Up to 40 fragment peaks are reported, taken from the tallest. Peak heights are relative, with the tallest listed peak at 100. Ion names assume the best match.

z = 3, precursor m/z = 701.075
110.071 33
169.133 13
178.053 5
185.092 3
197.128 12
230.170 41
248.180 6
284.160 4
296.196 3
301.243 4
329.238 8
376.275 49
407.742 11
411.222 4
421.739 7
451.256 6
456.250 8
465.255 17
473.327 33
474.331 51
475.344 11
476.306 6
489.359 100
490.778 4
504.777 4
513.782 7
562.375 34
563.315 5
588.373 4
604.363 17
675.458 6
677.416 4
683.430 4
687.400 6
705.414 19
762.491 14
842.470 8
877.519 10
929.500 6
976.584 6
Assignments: 376.275 -> y1; 475.344 -> y2; 562.375 -> y3; 675.458 -> y4; 762.491 -> y5; 877.519 -> y6; 976.584 -> y7; 329.238 -> b1; 476.306 -> b2; 604.363 -> b3; 705.414 -> b4; 842.470 -> b5; 421.739 -> b5^2; 929.500 -> b6; 465.255 -> b6^2; 513.782 -> b7^2; 563.315 -> b8^2; 687.400 -> b4-H2O; 456.250 -> b6-H2O^2; 504.777 -> b7-H2O^2; 301.243 -> a1; 677.416 -> a4; 169.133 -> internal-PV-CO; 185.092 -> internal-SP; 197.128 -> internal-PV; 284.160 -> internal-SPV; 296.196 -> internal-PVV; 411.222 -> internal-PVVD; 110.071 -> imm. H; 230.170 -> whole tag
Proposed peptide: [+229.1629]-VFQTHSPVVDSISVK[+229.1629] - 0.99
Mods: a TMT 6/10/11-plex tag on the N-terminus and a TMT 6/10/11-plex tag on K15 | Theoretical neutral mass: 2100.1985 Da | Backbone bonds with an ion: 14 of 14 | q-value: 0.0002 | Neutral mass: 2100.203 Da | Residues whose order the peaks leave open: none

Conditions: For digestion, trypsin was used.